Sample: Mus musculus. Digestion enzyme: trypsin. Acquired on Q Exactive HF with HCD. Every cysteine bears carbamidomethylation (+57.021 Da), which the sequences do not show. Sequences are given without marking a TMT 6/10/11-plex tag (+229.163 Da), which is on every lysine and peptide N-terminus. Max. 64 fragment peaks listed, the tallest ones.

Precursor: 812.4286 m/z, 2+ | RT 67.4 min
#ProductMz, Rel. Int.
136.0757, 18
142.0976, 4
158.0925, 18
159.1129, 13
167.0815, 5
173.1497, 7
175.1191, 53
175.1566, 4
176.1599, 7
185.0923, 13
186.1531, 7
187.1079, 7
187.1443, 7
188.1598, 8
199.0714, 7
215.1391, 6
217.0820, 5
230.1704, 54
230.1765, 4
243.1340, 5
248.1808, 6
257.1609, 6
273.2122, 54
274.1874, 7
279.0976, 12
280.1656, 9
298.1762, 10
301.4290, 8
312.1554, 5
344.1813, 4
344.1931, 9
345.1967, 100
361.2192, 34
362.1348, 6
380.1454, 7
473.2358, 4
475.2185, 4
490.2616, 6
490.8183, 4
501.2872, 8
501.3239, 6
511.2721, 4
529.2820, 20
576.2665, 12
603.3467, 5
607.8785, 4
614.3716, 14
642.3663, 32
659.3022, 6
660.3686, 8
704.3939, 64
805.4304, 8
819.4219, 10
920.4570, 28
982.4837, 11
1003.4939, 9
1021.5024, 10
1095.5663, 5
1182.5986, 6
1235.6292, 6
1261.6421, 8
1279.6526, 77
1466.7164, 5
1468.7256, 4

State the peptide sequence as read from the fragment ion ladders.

The precursor's neutral mass is 1622.843 Da, given m/z 812.4286 and charge 2+.

Here is the y series, read from the C-terminus and starting from water plus a proton (19.018):
y1 175.1191: +156.1013 = R
y2 274.1874: +99.0683 = V
y3 361.2192: +87.0318 = S
y4 490.2616: +129.0424 = E
y5 603.3467: +113.0851 = L/I
y6 704.3939: +101.0472 = T
y7 819.4219: +115.0280 = D
y8 982.4837: +163.0618 = Y
y9 1095.5663: +113.0826 = L/I
y10 1182.5986: +87.0323 = S
y11 1279.6526: +97.0540 = P
Spacing between the final y ion and MH+: 344.20 = D with the terminal +229.16

Take a proton (1.007) as the start and read the b series from the N-terminus:
b1 345.1967: +344.1894 = D with the terminal +229.16
b3 529.2820: +184.0853 = a gap consistent with P + S
b4 642.3663: +113.0843 = L/I
b5 805.4304: +163.0641 = Y
b6 920.4570: +115.0266 = D
b7 1021.5024: +101.0454 = T

DPSIYDTLESVR, calculated mass 1622.835 Da, is the peptide that was matched. The masses do not tell L from I, so that choice is not read from the ladders.

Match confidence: 99%
Explained peaks: 175.1191 -> y1, 274.1874 -> y2, 361.2192 -> y3, 490.2616 -> y4, 603.3467 -> y5, 704.3939 -> y6, 819.4219 -> y7, 982.4837 -> y8, 1095.5663 -> y9, 1182.5986 -> y10, 1279.6526 -> y11, 345.1967 -> b1, 529.2820 -> b3, 642.3663 -> b4, 805.4304 -> b5, 920.4570 -> b6, 1021.5024 -> b7, 158.0925 -> y1-NH3, 257.1609 -> y2-NH3, 344.1931 -> y3-NH3, 473.2358 -> y4-NH3, 1261.6421 -> y11-H2O, 511.2721 -> b3-H2O, 1003.4939 -> b7-H2O, 501.2872 -> a3, 614.3716 -> a4, 159.1129 -> SV-CO internal, 167.0815 -> PS-H2O internal, 185.0923 -> PS internal, 187.1079 -> SV internal, 187.1443 -> TL-CO internal, 199.0714 -> DT-H2O internal, 215.1391 -> TL internal, 217.0820 -> DT internal, 243.1340 -> LE internal, 279.0976 -> YD internal, 280.1656 -> PSI-H2O internal, 298.1762 -> PSI internal, 344.1813 -> TLE internal, 362.1348 -> YDT-H2O internal, 380.1454 -> YDT internal, 576.2665 -> PSIYD internal, 136.0757 -> imm(Y), 230.1704 -> tag ion